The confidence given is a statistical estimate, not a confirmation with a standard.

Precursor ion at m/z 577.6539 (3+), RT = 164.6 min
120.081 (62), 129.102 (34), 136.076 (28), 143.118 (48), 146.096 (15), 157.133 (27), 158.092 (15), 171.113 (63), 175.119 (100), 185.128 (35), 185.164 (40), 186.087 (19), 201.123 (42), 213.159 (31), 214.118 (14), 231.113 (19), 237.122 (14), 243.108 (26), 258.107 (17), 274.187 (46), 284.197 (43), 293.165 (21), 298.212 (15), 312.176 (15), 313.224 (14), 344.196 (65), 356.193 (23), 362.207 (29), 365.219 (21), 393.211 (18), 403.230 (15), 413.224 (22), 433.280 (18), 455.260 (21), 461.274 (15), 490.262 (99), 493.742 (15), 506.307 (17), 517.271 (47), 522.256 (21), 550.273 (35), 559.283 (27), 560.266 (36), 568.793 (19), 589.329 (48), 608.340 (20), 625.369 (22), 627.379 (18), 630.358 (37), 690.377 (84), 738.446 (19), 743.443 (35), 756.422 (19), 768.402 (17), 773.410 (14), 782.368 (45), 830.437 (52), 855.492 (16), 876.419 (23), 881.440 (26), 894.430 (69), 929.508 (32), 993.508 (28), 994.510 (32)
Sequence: VALVNAGIVGM[Oxidation]TVSEVR
Est. probability: 0.99
Modifications: oxidation on M11
Theoretical neutral mass: 1729.9397 Da
Mass error: +0.1 ppm
Share of listed intensity explained: 46%
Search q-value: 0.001
Measured neutral mass: 1729.940 Da
Order not shown by the fragments: V1-A2, V4-G7, G10-M11
Peak assignments:
| m/z | ion |
|---|---|
| 143.118 | a(2) |
| 158.092 | y(1)-NH3 |
| 171.113 | b(2) |
| 175.119 | y(1) |
| 237.122 | y(4)-NH3^2 |
| 243.108 | NAG internal |
| 274.187 | y(2) |
| 284.197 | b(3) |
| 356.193 | NAGI internal |
| 403.230 | y(3) |
| 490.262 | y(4) |
| 589.329 | y(5) |
| 608.340 | b(7)-NH3 |
| 625.369 | b(7) |
| 690.377 | y(6) |
| 738.446 | b(8) |
| 773.410 | y(7)-CH4SO |
| 830.437 | y(8)-CH4SO |
| 876.419 | y(8)-H2O |
| 894.430 | y(8) |
| 929.508 | y(9)-CH4SO |
| 993.508 | y(9) |
| 994.510 | y(9) isotope |

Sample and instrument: Proteins were cut into peptides with trypsin. The mass spectrometer used was Q Exactive, with HCD as the fragmentation method.